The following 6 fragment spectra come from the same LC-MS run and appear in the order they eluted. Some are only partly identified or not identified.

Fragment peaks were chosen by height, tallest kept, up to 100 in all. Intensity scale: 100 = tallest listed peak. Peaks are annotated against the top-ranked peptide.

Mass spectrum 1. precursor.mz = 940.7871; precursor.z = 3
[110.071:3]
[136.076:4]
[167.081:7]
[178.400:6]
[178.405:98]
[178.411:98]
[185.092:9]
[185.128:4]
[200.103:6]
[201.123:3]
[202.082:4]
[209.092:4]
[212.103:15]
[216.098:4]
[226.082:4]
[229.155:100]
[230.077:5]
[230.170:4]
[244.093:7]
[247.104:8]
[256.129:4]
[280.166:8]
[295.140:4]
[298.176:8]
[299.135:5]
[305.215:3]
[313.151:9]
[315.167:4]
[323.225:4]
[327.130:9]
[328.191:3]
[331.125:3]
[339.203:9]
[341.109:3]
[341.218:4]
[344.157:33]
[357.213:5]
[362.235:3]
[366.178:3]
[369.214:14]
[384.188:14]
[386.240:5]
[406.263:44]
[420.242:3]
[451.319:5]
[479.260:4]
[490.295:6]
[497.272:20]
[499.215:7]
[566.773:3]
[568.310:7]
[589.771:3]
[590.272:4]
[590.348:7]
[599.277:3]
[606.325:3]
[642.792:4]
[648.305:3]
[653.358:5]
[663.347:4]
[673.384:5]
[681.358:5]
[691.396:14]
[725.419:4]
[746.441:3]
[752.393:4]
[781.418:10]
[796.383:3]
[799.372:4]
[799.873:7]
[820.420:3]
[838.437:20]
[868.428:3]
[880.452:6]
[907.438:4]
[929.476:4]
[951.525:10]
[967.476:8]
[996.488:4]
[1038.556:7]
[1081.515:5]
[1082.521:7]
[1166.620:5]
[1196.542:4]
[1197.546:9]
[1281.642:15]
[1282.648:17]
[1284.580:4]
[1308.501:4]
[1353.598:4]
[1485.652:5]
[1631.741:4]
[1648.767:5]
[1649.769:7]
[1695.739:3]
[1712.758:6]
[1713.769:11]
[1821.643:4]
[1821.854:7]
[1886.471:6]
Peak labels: {"229.155": "y2", "357.213": "y3", "725.419": "y7", "406.263": "b1", "590.348": "b3", "691.396": "b4", "838.437": "b5", "967.476": "b6", "1081.515": "b7", "1196.542": "b8", "1712.758": "b13", "339.203": "y3-H2O", "673.384": "b4-H2O", "820.420": "b5-H2O", "1648.767": "b13-CH4SO", "1695.739": "b13-NH3", "256.129": "internal-APS", "280.166": "internal-PSL-H2O", "295.140": "internal-PSQ-H2O", "298.176": "internal-PSL", "313.151": "internal-PSQ", "315.167": "internal-SNL", "369.214": "internal-APSL", "384.188": "internal-PSQA", "497.272": "internal-PSLAQ", "305.215": "cleaved tag", "1649.769": "b13-CH4SO isotope", "1713.769": "b13 isotope"}
Sequence: [TMTpro]-TPSTM[Oxidation]ENDSSNLDPSQAPSLAQPL
Reliability: highly likely, 90%

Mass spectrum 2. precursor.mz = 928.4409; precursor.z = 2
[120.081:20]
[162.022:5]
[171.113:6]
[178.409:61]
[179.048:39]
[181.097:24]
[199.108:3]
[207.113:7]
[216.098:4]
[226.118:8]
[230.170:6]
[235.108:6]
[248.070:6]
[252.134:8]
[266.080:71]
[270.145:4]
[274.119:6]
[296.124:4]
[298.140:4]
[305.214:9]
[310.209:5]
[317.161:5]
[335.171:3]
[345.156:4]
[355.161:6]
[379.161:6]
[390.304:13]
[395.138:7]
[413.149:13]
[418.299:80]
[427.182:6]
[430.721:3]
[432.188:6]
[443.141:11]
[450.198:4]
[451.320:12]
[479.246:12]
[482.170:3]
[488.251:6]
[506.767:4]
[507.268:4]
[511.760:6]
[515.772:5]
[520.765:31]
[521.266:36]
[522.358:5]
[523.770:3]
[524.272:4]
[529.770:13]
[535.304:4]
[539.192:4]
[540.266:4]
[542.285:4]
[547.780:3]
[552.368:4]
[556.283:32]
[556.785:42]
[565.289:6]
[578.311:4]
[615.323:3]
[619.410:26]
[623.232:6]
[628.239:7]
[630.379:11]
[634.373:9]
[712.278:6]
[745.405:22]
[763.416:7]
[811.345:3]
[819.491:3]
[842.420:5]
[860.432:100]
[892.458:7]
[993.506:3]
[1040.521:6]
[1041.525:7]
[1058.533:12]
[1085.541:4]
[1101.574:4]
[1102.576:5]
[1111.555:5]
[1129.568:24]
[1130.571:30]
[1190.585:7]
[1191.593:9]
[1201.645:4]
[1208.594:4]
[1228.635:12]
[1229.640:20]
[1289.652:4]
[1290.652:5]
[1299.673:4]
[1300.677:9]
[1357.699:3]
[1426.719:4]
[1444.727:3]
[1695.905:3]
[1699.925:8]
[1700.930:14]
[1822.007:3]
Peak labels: {"179.048": "y1", "266.080": "y2", "413.149": "y3", "628.239": "y6", "418.299": "b1", "630.379": "b3", "745.405": "b4", "860.432": "b5", "1058.533": "b7", "1129.568": "b8", "1228.635": "b9", "1299.673": "b10", "248.070": "y2-H2O", "395.138": "y3-H2O", "482.170": "y4-H2O", "539.192": "y5-H2O", "842.420": "b5-H2O", "1040.521": "b7-H2O", "1111.555": "b8-H2O", "390.304": "a1", "1101.574": "a8", "171.113": "internal-AV", "181.097": "internal-PT-H2O", "199.108": "internal-PT", "207.113": "internal-SF-CO", "216.098": "internal-AGS", "235.108": "internal-SF", "252.134": "internal-PTA-H2O", "270.145": "internal-PTA", "379.161": "internal-GSFS", "443.141": "internal-PDDD", "120.081": "Imm-F", "305.214": "cleaved tag", "1041.525": "b7-H2O isotope", "1102.576": "a8 isotope", "1130.571": "b8 isotope"}
Sequence: [TMTpro]-LPDDDPTAVAGSFSC[Carbamidomethyl]
Reliability: almost certain, 99%

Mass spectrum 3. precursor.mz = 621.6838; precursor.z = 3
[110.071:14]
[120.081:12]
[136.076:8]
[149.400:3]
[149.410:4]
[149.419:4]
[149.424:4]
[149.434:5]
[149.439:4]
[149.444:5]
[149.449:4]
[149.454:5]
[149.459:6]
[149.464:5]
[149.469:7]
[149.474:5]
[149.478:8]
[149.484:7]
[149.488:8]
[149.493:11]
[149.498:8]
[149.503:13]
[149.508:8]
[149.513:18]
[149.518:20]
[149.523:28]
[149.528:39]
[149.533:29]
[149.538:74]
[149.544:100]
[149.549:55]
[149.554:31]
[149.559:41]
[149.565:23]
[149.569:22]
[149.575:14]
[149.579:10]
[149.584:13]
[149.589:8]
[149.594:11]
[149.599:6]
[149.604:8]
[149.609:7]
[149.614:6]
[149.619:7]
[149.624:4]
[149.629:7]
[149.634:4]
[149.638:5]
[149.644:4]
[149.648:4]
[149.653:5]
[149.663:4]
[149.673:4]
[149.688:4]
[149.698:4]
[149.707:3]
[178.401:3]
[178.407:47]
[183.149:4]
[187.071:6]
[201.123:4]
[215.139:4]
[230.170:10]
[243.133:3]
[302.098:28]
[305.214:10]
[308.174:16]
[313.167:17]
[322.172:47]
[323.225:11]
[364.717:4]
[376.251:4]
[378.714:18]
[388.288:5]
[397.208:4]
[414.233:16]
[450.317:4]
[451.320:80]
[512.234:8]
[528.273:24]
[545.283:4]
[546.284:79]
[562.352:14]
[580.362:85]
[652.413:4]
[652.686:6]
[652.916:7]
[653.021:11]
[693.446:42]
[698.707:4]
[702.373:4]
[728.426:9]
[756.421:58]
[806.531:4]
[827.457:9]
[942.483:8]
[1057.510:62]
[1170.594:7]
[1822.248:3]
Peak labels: {"451.320": "y1", "580.362": "y2", "693.446": "y3", "806.531": "y4", "546.284": "b3", "756.421": "b5", "827.457": "b6", "942.483": "b7", "1057.510": "b8", "1170.594": "b9", "562.352": "y2-H2O", "528.273": "b3-H2O", "728.426": "a5", "302.098": "internal-ADD", "397.208": "internal-PIAD", "512.234": "internal-PIADD", "305.214": "cleaved tag"}
Sequence: [TMTpro]-D[Dehydrated]GSPIADDLLEK[TMTpro]
Reliability: about even, 55%
Other candidates: [TMTpro]-DGS[Dehydrated]PIADDLLEK[TMTpro] - less likely, 35%
These differ only in where the modification sits.

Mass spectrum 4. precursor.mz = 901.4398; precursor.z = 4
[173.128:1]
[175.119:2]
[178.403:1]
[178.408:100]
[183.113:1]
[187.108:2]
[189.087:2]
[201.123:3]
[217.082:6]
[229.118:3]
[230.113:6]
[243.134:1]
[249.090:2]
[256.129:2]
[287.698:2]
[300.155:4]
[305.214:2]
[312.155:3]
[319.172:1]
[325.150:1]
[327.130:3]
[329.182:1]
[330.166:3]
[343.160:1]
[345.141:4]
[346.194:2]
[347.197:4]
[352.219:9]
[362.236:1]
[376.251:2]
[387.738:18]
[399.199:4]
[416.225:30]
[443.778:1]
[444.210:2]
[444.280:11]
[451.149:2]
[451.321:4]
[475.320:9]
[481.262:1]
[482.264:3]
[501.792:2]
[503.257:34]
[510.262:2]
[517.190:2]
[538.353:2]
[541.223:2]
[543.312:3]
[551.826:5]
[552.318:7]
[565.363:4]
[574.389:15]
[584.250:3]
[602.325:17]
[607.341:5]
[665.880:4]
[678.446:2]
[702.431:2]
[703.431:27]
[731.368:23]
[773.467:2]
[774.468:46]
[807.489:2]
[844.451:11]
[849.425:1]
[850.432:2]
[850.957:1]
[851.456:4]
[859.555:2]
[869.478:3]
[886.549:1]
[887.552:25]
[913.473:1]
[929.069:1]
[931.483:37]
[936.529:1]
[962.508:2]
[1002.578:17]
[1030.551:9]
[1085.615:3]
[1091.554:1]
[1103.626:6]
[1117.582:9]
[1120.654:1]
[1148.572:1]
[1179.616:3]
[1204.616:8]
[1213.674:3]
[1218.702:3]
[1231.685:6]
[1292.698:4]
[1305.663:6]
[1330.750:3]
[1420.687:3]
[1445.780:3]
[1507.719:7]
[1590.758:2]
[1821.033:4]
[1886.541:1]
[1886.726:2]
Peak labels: {"175.119": "y1", "319.172": "y3", "416.225": "y4", "503.257": "y5", "602.325": "y6", "731.368": "y7", "844.451": "y8", "931.483": "y9", "1030.551": "y10", "1117.582": "y11", "1204.616": "y12", "1305.663": "y13", "1420.687": "y14", "1507.719": "y15", "362.236": "b1", "475.320": "b2", "574.389": "b3", "703.431": "b4", "774.468": "b5", "887.552": "b6", "1002.578": "b7", "1103.626": "b8", "1231.685": "b9", "1330.750": "b10", "1445.780": "b11", "399.199": "y4-NH3", "913.473": "y9-H2O", "1590.758": "y16-CH4SO", "1085.615": "b8-H2O", "1213.674": "b9-H2O", "859.555": "a6", "173.128": "internal-SL-CO", "183.113": "internal-SL-H2O", "187.108": "internal-SV", "189.087": "internal-TS", "201.123": "internal-SL", "217.082": "internal-DT", "229.118": "internal-VE", "230.113": "internal-TQ", "243.134": "internal-LE", "249.090": "internal-TM[Oxidation]", "300.155": "internal-VEA", "312.155": "internal-IDT-H2O", "327.130": "internal-DTQ-H2O", "329.182": "internal-TQV", "330.166": "internal-IDT", "343.160": "internal-QVD", "345.141": "internal-DTQ", "444.210": "internal-DTQV", "451.149": "internal-DTM[Oxidation]S", "305.214": "cleaved tag"}
Sequence: [TMTpro]-GLVEAIDTQVDGTGADTM[Oxidation]SDTSSVSLEVSPGSR isolated at M+1
Reliability: almost certain, 99%

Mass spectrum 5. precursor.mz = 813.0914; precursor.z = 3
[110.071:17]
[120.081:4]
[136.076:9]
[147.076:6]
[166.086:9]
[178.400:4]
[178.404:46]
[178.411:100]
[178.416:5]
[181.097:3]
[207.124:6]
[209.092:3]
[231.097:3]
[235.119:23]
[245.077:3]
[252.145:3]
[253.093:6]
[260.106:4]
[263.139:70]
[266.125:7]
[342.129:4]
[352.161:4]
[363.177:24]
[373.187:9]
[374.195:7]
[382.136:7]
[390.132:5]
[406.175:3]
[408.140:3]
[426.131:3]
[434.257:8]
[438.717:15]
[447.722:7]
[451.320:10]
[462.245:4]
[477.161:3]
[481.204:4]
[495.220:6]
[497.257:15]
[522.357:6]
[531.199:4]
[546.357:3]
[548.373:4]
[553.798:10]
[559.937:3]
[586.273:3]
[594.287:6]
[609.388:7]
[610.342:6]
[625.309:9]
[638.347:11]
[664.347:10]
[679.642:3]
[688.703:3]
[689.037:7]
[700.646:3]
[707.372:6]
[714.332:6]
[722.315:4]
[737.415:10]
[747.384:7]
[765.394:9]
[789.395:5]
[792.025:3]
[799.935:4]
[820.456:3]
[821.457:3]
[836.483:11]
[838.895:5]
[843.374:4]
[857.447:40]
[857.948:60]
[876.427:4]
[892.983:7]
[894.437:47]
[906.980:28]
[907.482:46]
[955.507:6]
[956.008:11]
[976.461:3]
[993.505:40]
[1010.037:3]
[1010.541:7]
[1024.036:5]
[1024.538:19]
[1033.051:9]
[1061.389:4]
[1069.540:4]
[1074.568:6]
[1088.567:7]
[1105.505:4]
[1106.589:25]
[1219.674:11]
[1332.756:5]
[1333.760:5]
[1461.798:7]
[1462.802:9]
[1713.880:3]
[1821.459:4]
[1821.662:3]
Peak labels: {"166.086": "y1", "263.139": "y2", "625.309": "y5", "976.461": "y8", "1105.505": "y9", "434.257": "b1", "664.347": "b3", "765.394": "b4", "894.437": "b5", "993.505": "b6", "1106.589": "b7", "1219.674": "b8", "1332.756": "b9", "1461.798": "b10", "799.935": "b11 2+", "1713.880": "b12", "857.447": "b12 2+", "906.980": "b13 2+", "955.507": "b14 2+", "1024.036": "b15 2+", "373.187": "y3-H2O", "747.384": "b4-H2O", "876.427": "b5-H2O", "352.161": "internal-HDV", "363.177": "internal-PHQ", "382.136": "internal-EHD", "462.245": "internal-VPHQ", "481.204": "internal-EHDV", "495.220": "internal-LEHD", "110.071": "Imm-H", "120.081": "Imm-F", "857.948": "b12 2+ isotope", "907.482": "b13 2+ isotope", "956.008": "b14 2+ isotope", "1333.760": "b9 isotope", "1462.802": "b10 isotope"}
Sequence: [TMTpro]-ETETEVLLLEHDVPHQPF
Reliability: almost certain, 99%

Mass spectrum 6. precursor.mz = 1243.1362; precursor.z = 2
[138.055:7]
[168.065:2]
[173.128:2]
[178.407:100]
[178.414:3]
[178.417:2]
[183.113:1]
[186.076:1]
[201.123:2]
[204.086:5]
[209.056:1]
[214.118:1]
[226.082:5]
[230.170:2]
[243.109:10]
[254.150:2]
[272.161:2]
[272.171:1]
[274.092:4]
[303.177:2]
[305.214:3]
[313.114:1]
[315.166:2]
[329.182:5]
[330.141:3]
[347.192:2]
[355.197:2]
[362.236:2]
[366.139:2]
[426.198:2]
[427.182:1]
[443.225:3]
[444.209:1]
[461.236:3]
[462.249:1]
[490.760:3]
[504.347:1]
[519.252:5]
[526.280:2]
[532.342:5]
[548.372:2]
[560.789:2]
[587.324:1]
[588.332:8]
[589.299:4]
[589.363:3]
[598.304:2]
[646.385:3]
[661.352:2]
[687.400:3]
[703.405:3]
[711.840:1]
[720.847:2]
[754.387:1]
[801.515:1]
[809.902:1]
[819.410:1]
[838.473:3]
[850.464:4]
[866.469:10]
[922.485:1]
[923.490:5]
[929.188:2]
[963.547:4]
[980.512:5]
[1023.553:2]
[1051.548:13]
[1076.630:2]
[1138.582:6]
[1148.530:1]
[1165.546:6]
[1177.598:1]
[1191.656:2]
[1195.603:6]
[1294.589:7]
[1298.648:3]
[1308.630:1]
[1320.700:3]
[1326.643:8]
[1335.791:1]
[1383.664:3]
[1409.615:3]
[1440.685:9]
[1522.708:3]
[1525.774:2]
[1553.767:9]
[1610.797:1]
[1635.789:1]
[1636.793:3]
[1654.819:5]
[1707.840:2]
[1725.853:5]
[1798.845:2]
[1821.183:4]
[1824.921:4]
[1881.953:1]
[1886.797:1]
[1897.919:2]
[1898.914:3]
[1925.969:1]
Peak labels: {"303.177": "y2", "519.252": "y4", "1165.546": "y10", "1294.589": "y11", "1409.615": "y12", "1522.708": "y13", "1635.789": "y14", "1798.845": "y15", "1897.919": "y16", "588.332": "b3", "687.400": "b4", "850.464": "b5", "963.547": "b6", "1076.630": "b7", "1191.656": "b8", "1320.700": "b9", "1148.530": "y10-NH3", "305.214": "cleaved tag", "1898.914": "y16 isotope"}
Sequence: [TMTpro]-PADVYLIDEPSAYLDSEQR
Reliability: highly likely, 90%

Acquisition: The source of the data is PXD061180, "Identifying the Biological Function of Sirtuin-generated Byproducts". In terms of species, the sample is from Homo sapiens. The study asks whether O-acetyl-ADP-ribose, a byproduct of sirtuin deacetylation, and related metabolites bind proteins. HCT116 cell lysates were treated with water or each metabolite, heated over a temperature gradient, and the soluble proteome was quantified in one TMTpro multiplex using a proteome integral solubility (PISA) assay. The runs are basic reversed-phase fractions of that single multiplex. Sample conditions: strain: HCT116; material: cell lysate; extract: soluble fraction after 48-58 °C heat gradient; multiplexed treatments: water control, O-acetyl-ADP-ribose, ADP-ribose, nicotinamide, NAD, AMP (1 mM each). Enzymatic digestion was performed using trypsin. Fragment spectra were generated by HCD and measured on Orbitrap Fusion Lumos.